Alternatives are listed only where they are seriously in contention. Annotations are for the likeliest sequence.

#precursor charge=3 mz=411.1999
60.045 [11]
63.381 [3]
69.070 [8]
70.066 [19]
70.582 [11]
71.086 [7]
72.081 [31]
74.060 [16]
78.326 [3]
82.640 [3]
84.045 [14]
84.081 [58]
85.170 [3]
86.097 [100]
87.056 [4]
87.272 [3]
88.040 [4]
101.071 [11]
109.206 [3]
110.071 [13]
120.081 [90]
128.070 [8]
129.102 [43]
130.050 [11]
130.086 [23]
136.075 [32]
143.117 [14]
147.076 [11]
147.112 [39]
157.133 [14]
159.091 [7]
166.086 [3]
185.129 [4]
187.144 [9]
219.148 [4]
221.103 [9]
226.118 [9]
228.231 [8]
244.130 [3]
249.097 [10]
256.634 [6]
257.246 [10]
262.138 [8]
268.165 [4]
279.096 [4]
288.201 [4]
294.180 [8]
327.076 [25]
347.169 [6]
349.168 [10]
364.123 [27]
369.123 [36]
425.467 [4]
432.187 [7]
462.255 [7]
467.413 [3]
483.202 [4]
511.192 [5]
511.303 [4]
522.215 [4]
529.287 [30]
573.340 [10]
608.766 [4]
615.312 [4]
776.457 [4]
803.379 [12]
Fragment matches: 147.112 [y_1], 74.060 [y_1++], 262.138 [y_2], 349.168 [y_3], 462.255 [y_4], 244.130 [b_2], 522.215 [b_4], 129.102 [y_1-H2O], 130.086 [y_1-NH3], 166.086 [y_3-H2O++], 226.118 [b_2-H2O], 88.040 [a_1], 60.045 [Imm-S], 84.081 [Imm-K-NH3], 86.097 [Imm-L/I], 120.081 [Imm-F], 136.075 [Imm-Y]
Best hit: DKYDFTLSDK [0.98]
Chemical formula: C55H82N12O20
Monoisotopic mass: 1230.5768 Da
Error: +0.8 ppm
Bonds covered: 6 of 9
Source protein: Beta-xylanase (SAMN05444388_12214, A0A1M5W1K5)
Position in protein: 81-90
Neutral mass: 1230.578 Da

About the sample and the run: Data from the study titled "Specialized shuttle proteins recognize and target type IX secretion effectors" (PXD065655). The sample was prepared from Flavobacterium johnsoniae. Recorded for this sample: strain: CJ1827 (streptomycin-resistant derivative of ATCC 17061); material: cell lysate; medium: Casitone Yeast Extract (CYE); extract: anti-GFP co-immunoprecipitation after DSSO cross-linking. The protein sample was treated with trypsin for digestion. Measurements were performed with Q Exactive Plus as the instrument. These are deconvoluted peaks, so an ion of higher charge, the precursor included, can appear at its 1+ m/z.